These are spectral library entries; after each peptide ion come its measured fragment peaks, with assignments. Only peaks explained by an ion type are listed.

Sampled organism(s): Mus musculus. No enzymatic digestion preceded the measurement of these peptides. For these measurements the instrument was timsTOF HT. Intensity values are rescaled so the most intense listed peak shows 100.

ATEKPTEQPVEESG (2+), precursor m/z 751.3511
274.100 6 y3-H2O+
292.116 7 y3+
326.170 20 internal PVE
346.123 6 internal EES
403.146 30 y4-H2O+
421.158 27 y4+
430.231 8 b4+
443.220 8 b8++
455.217 27 internal PVEE
456.208 12 internal PTEQ
527.283 16 b5+
541.281 20 b10++
542.244 17 internal PVEES
596.796 7 b11-H2O++
597.290 5 b11-NH3++
605.802 46 b11++
617.279 98 y6+
628.332 5 b6+
661.316 11 b12-H2O++
670.323 50 b12++
704.834 12 b13-H2O++
713.841 10 b13++
742.358 6 precursor-H2O++
745.337 10 y7+
757.379 34 b7+
868.402 9 b8-NH3+
885.433 100 b8+
1081.553 38 b10+
1210.589 10 b11+
Confidence in the match: near certain, 99%

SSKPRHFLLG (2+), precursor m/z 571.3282
302.206 8 y3+
420.728 48 b7++
468.262 11 b8-H2O++
477.266 86 b8++
484.293 18 y8++
533.811 100 b9++
556.323 33 b5+
586.329 8 y5+
651.370 8 internal PRHFL
693.380 14 b6+
839.488 61 y7+
840.450 27 b7+
953.525 18 b8+
Confidence in the match: near certain, 99%

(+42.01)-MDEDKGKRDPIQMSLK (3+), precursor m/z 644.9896
533.157 10 b4+
544.299 10 y9++
548.962 9 y14+++
550.253 8 b9-H2O++
559.251 100 b9++
587.307 55 y15+++
589.300 8 y5-NH3+
606.331 8 y5+
636.855 47 y11++
638.985 57 precursor-H2O+++
700.260 10 b6-H2O+
700.902 31 y12++
701.406 39 y6-H2O+
728.345 9 b12++
749.410 6 y13-H2O++
758.422 40 y13++
816.466 65 y7+
822.947 20 y14++
837.387 19 b14++
846.371 9 b7+
871.945 17 y15-NH3++
880.454 78 y15++
884.922 11 b15-H2O++
893.928 44 b15++
Confidence in the match: near certain, 99%